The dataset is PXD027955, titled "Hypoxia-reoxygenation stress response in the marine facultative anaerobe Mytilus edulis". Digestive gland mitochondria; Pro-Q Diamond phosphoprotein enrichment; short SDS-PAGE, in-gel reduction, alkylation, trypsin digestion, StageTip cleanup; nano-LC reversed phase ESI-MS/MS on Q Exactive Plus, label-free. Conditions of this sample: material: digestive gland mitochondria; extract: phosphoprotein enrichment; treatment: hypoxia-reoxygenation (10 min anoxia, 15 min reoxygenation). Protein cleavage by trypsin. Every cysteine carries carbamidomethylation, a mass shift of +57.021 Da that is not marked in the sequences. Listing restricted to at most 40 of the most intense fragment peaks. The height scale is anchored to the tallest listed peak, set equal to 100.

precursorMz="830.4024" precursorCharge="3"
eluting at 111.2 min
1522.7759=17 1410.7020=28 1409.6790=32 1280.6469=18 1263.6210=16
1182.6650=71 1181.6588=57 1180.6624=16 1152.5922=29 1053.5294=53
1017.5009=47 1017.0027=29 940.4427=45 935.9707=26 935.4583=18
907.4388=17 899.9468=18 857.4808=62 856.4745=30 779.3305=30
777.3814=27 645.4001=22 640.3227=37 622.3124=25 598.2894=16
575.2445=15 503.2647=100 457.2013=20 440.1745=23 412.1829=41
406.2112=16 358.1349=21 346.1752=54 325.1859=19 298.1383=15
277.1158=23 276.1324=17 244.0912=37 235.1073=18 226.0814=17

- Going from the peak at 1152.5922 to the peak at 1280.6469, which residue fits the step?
  Observed 128.0547, residue mass 128.0586, matched to glutamine (Q).

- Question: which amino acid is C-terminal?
  K (lysine).

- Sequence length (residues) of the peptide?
  Length: 21 residues.

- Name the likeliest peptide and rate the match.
  - GGENVYAFEIEQVIYHHPCVK | 0.99

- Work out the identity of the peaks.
  y3 at 406.2112; y4 at 503.2647; y5 at 640.3227; y6 at 777.3814; y7 at 940.4427; y8 at 1053.5294; y9 at 1152.5922; y10 at 1280.6469; y11 at 1409.6790; y12 at 1522.7759; y14²⁺ at 899.9468; y15²⁺ at 935.4583; y16²⁺ at 1017.0027; b3 at 244.0912; b4 at 358.1349; b5 at 457.2013; y10-NH3 at 1263.6210; b3-H2O at 226.0814; b5-NH3 at 440.1745; internal YA at 235.1073; internal FE at 277.1158; y16²⁺ M+1 at 1017.5009

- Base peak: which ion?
  At m/z 503.2647 the ion is y4, which denotes the last 4 residues (PCVK), charge 1+.

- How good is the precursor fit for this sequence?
  Against the calculated m/z of 830.4021, the error is +0.3 ppm.